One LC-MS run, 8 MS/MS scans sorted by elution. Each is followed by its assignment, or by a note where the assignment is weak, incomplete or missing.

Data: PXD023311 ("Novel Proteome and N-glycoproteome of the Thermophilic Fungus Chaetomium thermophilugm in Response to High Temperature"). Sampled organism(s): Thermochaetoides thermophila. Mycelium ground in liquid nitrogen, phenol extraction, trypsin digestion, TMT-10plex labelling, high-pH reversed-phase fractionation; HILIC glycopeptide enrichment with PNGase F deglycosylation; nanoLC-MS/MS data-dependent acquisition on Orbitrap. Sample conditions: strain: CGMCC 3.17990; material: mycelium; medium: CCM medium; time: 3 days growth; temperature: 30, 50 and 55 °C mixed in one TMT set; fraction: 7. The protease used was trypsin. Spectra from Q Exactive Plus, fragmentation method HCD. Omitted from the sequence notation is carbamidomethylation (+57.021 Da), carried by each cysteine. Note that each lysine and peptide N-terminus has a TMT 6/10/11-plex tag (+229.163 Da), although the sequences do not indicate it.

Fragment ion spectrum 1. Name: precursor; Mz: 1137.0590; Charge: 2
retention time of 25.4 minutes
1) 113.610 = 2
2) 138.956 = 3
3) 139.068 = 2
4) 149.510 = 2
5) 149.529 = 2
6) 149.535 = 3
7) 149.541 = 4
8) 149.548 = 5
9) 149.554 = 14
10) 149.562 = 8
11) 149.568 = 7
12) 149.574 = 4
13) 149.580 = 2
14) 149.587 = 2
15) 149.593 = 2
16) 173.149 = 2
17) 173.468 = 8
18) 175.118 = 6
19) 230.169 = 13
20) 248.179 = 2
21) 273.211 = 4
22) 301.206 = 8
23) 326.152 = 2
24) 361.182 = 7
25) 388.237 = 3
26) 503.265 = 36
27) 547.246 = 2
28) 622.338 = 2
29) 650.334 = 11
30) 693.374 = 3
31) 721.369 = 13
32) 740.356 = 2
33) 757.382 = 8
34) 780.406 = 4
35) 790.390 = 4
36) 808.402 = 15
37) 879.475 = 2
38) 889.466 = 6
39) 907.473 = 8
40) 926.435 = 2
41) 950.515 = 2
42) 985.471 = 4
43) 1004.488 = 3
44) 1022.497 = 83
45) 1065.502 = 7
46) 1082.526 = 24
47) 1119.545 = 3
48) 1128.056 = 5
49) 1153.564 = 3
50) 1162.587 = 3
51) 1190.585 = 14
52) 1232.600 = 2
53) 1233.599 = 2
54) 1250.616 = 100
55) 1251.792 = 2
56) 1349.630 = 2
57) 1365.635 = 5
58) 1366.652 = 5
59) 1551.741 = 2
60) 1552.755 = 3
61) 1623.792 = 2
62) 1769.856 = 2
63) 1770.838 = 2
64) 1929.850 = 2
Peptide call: ASDFASVDPAPPMPLGEGER via the M+1 peak (confident, 99%)
Elemental formula: C96[13C]4H155N24[15N]O33S | Precursor neutral mass: 2272.103 Da (M+1 peak)
Annotated peaks: y12 1250.616, b8 1022.497, b3 503.265, y10 1082.526, b6 808.402, b10 1190.585, b5 721.369, cleaved tag 230.169, b4 650.334, y7 757.382, b1 301.206, b7 907.473, y10-NH3 1065.502, y3 361.182, y1 175.118, b7-H2O 889.466, y13 1365.635, a1 273.211, a6 780.406, b6-H2O 790.390, y9 985.471, a10 1162.587, b9 1119.545, a5 693.374, y11 1153.564, b8-H2O 1004.488, y15 iso1 1552.755, b2 388.237, y7-NH3 740.356, a7 879.475, y12-NH3 1233.599, y12-H2O 1232.600, a4 622.338, y5 547.246, y15 1551.741, internal PPM 326.152, y17 1769.856

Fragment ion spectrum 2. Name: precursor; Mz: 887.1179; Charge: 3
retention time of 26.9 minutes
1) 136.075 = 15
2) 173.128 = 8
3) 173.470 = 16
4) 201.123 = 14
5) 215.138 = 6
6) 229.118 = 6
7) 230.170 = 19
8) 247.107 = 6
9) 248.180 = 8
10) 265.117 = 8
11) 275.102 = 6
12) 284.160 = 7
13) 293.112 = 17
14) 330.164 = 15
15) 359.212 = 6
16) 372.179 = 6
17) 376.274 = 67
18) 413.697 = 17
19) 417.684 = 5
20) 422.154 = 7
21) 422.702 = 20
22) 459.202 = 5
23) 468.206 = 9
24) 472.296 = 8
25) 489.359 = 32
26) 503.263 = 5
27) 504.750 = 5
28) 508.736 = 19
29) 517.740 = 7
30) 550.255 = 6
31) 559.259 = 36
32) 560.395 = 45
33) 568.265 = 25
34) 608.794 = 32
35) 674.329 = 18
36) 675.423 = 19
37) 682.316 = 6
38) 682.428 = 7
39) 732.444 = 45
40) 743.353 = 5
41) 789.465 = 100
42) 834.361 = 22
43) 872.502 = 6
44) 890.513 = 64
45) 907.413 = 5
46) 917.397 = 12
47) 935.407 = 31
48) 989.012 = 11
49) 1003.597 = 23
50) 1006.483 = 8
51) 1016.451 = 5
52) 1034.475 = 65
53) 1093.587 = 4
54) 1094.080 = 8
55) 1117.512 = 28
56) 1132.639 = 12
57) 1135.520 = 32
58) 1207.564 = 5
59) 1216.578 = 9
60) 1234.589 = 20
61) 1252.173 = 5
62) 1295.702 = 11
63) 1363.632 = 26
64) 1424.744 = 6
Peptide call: GSEGNCTVTVEYELTGGDALK via the M+1 peak (confident, 99%)
Elemental formula: C107[13C]8H186N26[15N]2O41S | Precursor neutral mass: 2658.332 Da (M+1 peak)
Annotated peaks: y6 789.465, y1 376.274, b8 1034.475, y7 890.513, y3 560.395, y5 732.444, y2 489.359, b9 1135.520, b7 935.407, b9-H2O 1117.512, b11 1363.632, y8 1003.597, b6 834.361, b10 1234.589, cleaved tag 230.170, y4 675.423, b5 674.329, internal EY 293.112, imm. Y 136.075, internal TVE 330.164, internal TV 201.123, y9 1132.639, b7-H2O 917.397, y10 1295.702, b10-H2O 1216.578, internal TV-CO 173.128, a8 1006.483, internal EY-CO 265.117, internal EYE 422.154, internal EY-H2O 275.102, internal VE 229.118, y11 1424.744, internal LT 215.138, y7-H2O 872.502, b3 503.263, a7 907.413

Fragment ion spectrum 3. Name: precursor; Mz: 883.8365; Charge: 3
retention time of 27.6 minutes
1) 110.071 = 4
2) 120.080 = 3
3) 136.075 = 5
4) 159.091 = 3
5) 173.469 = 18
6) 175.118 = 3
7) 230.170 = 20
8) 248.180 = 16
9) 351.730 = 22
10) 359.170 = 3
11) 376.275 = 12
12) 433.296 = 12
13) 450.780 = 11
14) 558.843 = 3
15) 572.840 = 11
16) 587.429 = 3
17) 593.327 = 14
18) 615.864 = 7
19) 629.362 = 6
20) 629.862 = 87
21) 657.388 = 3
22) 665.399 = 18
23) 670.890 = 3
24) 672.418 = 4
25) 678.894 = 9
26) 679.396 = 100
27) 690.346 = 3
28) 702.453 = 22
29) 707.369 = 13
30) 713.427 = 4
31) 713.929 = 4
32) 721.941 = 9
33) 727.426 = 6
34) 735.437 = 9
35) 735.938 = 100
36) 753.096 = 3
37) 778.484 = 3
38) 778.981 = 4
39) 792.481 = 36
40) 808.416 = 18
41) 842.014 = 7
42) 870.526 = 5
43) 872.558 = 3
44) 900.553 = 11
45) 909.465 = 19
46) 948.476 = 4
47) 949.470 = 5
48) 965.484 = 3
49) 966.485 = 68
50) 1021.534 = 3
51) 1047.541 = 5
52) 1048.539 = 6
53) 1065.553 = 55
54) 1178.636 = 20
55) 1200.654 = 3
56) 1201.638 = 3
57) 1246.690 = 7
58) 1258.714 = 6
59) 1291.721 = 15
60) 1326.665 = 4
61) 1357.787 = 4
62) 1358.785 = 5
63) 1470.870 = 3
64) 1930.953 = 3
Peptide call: KDPTPFNVLIVGTTNCGK via the M+1 peak (confident, 99%)
Elemental formula: C110[13C]12H201N26[15N]3O33S | Precursor neutral mass: 2648.488 Da (M+1 peak)
Annotated peaks: b8(2+) 679.396, b9(2+) 735.938, b7(2+) 629.862, y7 966.485, y8 1065.553, b10(2+) 792.481, b2(2+) 351.730, b2 702.453, y9 1178.636, cleaved tag 230.170, y6 909.465, y5 808.416, y10 1291.721, y3 593.327, y4 707.369, y2 433.296, y1 376.275, b4(2+) 450.780, b6(2+) 572.840, b4 900.553, b11(2+) 842.014, b9-NH3(2+) 727.426, y8-H2O iso1 1048.539, b7 1258.714, b12(2+) 870.526, y8-H2O 1047.541, b8 iso1 1358.785, y7-H2O 948.476, b8 1357.787, b8-NH3(2+) 670.890, internal PFN 359.170, imm. F 120.080, b9 1470.870, b1 587.429, a4 872.558, y4-NH3 690.346

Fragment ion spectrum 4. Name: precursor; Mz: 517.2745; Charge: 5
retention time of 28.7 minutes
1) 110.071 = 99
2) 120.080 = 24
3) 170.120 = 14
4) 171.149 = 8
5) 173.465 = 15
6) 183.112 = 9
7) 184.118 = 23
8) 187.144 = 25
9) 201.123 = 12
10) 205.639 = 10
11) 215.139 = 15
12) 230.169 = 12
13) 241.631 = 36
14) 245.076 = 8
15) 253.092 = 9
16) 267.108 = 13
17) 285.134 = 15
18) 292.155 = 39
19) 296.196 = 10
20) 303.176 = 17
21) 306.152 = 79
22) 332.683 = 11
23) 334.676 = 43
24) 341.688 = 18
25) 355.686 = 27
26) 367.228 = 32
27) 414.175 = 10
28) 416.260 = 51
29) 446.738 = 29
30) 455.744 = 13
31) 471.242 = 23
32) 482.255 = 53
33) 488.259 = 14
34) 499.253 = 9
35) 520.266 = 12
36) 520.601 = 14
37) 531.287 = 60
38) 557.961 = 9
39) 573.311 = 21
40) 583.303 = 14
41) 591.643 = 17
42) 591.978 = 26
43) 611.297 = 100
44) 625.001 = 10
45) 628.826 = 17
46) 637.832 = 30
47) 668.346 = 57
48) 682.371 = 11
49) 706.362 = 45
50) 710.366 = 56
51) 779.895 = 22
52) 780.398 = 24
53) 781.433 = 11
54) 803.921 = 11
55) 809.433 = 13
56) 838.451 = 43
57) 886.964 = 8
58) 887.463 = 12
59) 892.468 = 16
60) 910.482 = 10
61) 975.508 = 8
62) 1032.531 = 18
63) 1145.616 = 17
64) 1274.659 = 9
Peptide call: HDEVVTLFHELGHGIHDLAGR via the M+1 peak (confident, 99%)
Elemental formula: C112[13C]4H178N33[15N]O33 | Precursor neutral mass: 2581.336 Da (M+1 peak)
Annotated peaks: b3 611.297, imm. H 110.071, b3(2+) 306.152, y5 531.287, y6 668.346, b4 710.366, b2 482.255, y4 416.260, y13(2+) 706.362, y6(2+) 334.676, y8 838.451, b2(2+) 241.631, b1 367.228, y12(2+) 637.832, b6-H2O(2+) 446.738, b4(2+) 355.686, y16(3+) iso1 591.978, internal TL-CO 187.144, imm. F 120.080, y14(2+) iso1 780.398, y13(3+) 471.242, b1(2+) 184.118, y14(2+) 779.895, y11(2+) 573.311, y10 1032.531, y3 303.176, y11 1145.616, y16(3+) 591.643, y12-H2O(2+) 628.826, b6-H2O 892.468, internal TL 215.139, internal FH 285.134, y14(3+) iso1 520.601, a3 583.303, y9(2+) 488.259, b5 809.433, b6(2+) 455.744, internal HE 267.108, internal VT 201.123, y16(2+) iso1 887.463, y14(3+) 520.266, cleaved tag 230.169, y7 781.433, b12(2+) 803.921, a4 682.371, internal FHE 414.175, b6 910.482, y12 1274.659, internal VT-H2O 183.112, internal HD 253.092, y15(3+) 557.961, internal DE 245.076, y9 975.508, y16(2+) 886.964

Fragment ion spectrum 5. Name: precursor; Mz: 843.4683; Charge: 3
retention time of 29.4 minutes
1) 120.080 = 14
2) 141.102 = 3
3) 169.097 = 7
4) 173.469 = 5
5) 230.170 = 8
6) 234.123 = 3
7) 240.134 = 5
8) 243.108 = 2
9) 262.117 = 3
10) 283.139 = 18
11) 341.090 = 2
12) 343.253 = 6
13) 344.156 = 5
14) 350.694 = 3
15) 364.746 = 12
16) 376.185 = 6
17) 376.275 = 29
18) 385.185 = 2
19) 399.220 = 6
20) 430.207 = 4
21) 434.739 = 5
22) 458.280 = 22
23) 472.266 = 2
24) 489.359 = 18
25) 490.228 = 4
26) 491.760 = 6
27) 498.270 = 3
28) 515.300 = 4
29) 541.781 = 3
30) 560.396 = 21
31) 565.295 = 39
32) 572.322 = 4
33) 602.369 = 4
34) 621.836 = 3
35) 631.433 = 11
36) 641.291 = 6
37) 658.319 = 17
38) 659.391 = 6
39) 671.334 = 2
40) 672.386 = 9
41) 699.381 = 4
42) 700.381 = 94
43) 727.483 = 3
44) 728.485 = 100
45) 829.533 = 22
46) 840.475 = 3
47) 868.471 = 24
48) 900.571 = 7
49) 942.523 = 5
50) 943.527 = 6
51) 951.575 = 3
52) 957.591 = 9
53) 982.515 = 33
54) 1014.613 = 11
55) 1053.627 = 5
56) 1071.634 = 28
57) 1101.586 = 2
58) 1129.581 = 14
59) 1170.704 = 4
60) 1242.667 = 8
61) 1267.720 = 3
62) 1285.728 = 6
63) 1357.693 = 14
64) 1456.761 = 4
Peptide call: LN(deam)GGQPANFLDVGGGATPAAIK via the M+1 peak (fairly confident, 90%)
Elemental formula: C107[13C]8H185N27[15N]2O34 | Precursor neutral mass: 2527.383 Da (M+1 peak)
Annotated peaks: y5 728.485, b5 700.381, b8 982.515, y1 376.275, y10 1071.634, b7 868.471, y6 829.533, b2 458.280, y3 560.396, y2 489.359, internal GQP 283.139, internal PANFLD 658.319, imm. F 120.080, b11 1357.693, b9 1129.581, y5(2+) 364.746, y9 1014.613, y4 631.433, a5 672.386, y8 957.591, cleaved tag 230.170, b10 1242.667, y7 900.571, internal PA 169.097, internal FLD 376.185, b1 343.253, y12 1285.728, y10-H2O 1053.627, internal PAA 240.134, b4 572.322, internal NFLD 490.228, b12 1456.761, internal PANF 430.207, y11 1170.704, b3 515.300, internal PA-CO 141.102, a7 840.475, internal NF 262.117, b3-NH3 498.270, internal NF-CO 234.123, y12-H2O 1267.720, internal GGQ 243.108, a9 1101.586

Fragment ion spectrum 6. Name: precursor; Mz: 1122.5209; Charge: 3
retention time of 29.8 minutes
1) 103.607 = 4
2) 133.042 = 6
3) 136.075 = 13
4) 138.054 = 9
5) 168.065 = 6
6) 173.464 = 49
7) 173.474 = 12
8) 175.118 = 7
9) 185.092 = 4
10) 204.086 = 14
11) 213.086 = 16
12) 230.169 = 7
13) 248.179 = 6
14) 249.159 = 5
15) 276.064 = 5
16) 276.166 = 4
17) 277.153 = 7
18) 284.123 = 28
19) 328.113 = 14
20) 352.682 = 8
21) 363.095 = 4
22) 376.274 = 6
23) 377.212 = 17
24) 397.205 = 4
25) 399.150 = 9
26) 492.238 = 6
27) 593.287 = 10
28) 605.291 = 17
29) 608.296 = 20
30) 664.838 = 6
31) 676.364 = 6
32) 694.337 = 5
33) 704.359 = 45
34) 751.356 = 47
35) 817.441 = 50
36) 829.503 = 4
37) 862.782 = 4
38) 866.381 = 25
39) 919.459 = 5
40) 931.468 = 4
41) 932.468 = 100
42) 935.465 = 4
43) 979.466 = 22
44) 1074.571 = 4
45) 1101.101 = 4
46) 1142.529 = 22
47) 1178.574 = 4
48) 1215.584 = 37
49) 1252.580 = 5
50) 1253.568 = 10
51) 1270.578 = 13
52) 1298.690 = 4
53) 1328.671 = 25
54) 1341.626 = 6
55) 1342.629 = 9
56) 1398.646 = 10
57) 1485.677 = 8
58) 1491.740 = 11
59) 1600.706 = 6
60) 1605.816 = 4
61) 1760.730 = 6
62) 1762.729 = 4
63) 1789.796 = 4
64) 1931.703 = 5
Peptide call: GSCAVIDPDAIYLCDSGAQYLDGTTDTTR via the M+1 peak (confident, 99%)
Elemental formula: C138[13C]4H223N36[15N]O53S2 | Precursor neutral mass: 3364.541 Da (M+1 peak)
Annotated peaks: b7 932.468, b6 817.441, y7 751.356, b5 704.359, b10 1215.584, internal PDA 284.123, b11 1328.671, y8 866.381, y10 1142.529, y9 979.466, b4 605.291, y3 377.212, internal DP 213.086, internal DPD 328.113, imm. Y 136.075, y11 1270.578, b12 1491.740, y5 593.287, y13 1398.646, y11-NH3 1253.568, internal DPDA 399.150, y12 iso1 1342.629, y14 1485.677, cleaved tag 230.169, y1 175.118, internal IY 277.153, imm. C(cam) 133.042, y15 1600.706, y16 1760.730, y12 1341.626, a5 676.364, y4 492.238, internal CD 276.064, y11-H2O 1252.580, y6 694.337, internal IY-CO 249.159, y2 276.166, internal CDS 363.095, internal PDAI 397.205, internal DP-CO 185.092

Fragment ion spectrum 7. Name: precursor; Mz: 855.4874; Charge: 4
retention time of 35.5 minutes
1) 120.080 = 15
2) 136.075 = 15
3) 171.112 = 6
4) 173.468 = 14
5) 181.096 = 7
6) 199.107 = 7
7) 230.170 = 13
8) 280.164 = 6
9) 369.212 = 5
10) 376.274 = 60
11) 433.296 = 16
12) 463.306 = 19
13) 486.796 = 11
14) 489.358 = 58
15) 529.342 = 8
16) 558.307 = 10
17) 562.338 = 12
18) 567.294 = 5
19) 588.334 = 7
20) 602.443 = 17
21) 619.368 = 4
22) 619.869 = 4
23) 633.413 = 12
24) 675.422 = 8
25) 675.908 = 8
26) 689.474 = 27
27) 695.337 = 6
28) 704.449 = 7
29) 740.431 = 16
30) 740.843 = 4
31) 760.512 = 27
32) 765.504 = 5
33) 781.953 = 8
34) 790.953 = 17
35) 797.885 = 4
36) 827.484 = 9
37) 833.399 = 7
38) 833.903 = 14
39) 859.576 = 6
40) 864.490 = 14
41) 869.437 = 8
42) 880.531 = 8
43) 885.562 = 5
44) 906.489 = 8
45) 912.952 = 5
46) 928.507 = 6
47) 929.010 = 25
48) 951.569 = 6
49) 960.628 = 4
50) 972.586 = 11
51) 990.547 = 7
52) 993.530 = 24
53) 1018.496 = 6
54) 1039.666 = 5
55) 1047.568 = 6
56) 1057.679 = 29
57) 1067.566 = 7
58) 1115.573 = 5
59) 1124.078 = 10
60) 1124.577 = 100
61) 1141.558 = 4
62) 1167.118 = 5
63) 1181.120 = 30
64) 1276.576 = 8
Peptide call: VNN(deam)GKPPALETFEEFDIPTVASLLK via the M+1 peak (leaning, 75%) / VN(deam)NGKPPALETFEEFDIPTVASLLK via the M+1 peak (doubtful, 10%)
Precursor neutral mass: 3417.920 Da (M+1 peak)
Annotated peaks, assuming the first: b16(2+) 1124.577, y1 376.274, y2 489.358, b17(2+) 1181.120, y8 1057.679, y4 689.474, y5 760.512, b13(2+) 929.010, b14(2+) 993.530, b11(2+) 790.953, y3 602.443, b10(2+) 740.431, imm. F 120.080, b12(2+) 864.490, cleaved tag 230.170, b5 972.586, b5(2+) 486.796, b3 558.307, b9(2+) 675.908, y8(2+) 529.342, b11-H2O(2+) 781.953, internal PT-H2O 181.096, internal PT 199.107, internal VA 171.112, y6 859.576, b16-H2O(2+) 1115.573, internal PTVA 369.212, y8-H2O 1039.666, b8(2+) iso1 619.869, b8(2+) 619.368, y7 960.628

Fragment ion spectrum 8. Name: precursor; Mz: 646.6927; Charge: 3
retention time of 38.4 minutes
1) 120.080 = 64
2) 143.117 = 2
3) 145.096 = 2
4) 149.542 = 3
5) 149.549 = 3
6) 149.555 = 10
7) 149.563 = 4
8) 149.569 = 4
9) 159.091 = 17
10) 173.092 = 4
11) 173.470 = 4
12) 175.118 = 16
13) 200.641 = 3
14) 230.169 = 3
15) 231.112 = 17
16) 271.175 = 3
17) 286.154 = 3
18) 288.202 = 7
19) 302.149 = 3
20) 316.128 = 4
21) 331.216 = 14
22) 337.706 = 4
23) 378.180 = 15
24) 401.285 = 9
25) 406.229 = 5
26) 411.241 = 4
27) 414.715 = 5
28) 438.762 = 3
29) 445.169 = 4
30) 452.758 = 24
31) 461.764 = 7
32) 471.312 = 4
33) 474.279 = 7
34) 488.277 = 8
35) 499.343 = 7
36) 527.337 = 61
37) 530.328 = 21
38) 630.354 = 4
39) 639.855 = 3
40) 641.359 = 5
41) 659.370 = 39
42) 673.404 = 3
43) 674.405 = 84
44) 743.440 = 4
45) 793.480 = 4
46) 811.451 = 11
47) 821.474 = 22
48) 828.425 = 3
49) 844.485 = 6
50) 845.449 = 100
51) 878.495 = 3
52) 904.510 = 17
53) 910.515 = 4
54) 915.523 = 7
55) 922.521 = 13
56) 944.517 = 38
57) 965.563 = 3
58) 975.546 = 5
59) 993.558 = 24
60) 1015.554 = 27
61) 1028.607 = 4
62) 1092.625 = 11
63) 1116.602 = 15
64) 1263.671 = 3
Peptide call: TPVFFTAVWEELLR via the M+1 peak (confident, 99%)
Elemental formula: C91[13C]4H142N19[15N]O23 | Precursor neutral mass: 1937.056 Da (M+1 peak)
Annotated peaks: y6 845.449, b4 674.405, imm. F 120.080, b3 527.337, y5 659.370, y7 944.517, y8 1015.554, b7 993.558, b5 821.474, y4 530.328, b6-H2O 904.510, imm. W 159.091, y1 175.118, y9 1116.602, b1 331.216, b6 922.521, b8 1092.625, y3 401.285, y2 288.202, a3 499.343, y6-NH3(2+) 414.715, b7-H2O 975.546, y5-H2O 641.359, a5 793.480, internal WEE 445.169, internal TA 173.092, internal WE 316.128, a7 965.563, internal VW 286.154, cleaved tag 230.169, y6-NH3 828.425, y10 1263.671, y2-NH3 271.175, internal TA-CO 145.096